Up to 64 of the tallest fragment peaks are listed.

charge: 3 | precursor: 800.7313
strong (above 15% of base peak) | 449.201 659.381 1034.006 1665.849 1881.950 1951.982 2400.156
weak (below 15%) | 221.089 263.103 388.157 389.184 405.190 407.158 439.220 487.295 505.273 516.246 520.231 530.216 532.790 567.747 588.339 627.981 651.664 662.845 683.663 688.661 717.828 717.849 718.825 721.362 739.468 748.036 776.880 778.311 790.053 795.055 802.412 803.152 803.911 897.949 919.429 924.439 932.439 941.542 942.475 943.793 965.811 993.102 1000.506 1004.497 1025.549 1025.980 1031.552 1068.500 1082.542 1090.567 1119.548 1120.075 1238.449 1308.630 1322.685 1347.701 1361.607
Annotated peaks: 487.30 y4 | 588.34 y5 +T | 659.38 y6 +A | 532.79 y9(2+) +YNK | 1322.69 y11 +EE | 776.88 y13(2+) +TE | 1665.85 y14 +L | 1951.98 y17 +ASQ | 1034.01 y18(2+) +D | 221.09 b2 +YG | 449.20 b4 +ID | 520.23 b5 +A | 717.85 y12-NH3(2+) | 932.44 b9-NH3 | 795.06 prec-NH3(3+) | 2400.16 prec
Ranking: {"YGIDASQLTEEEYNKATAQLR": "99%"}
Modifications: none; Monoisotopic mass: 2399.1605 Da; Precursor error: +4.8 ppm; Explained intensity: 54%; Cleavages seen: 11 of 20; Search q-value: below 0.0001; Protein: DUF2723 domain-containing protein (SAMN05444388_101302, A0A1M6RAS5); Position in protein: 439-459; Order taken from the database: Y1-G2, S6-Q7, T9-E10, Y13-K15, A18-R21

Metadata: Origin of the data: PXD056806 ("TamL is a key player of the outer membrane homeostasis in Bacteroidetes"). Sample species: Flavobacterium johnsoniae. The sample: medium: CYE medium. The peptides come from proteins digested with trypsin. Source instrument: timsTOF Pro.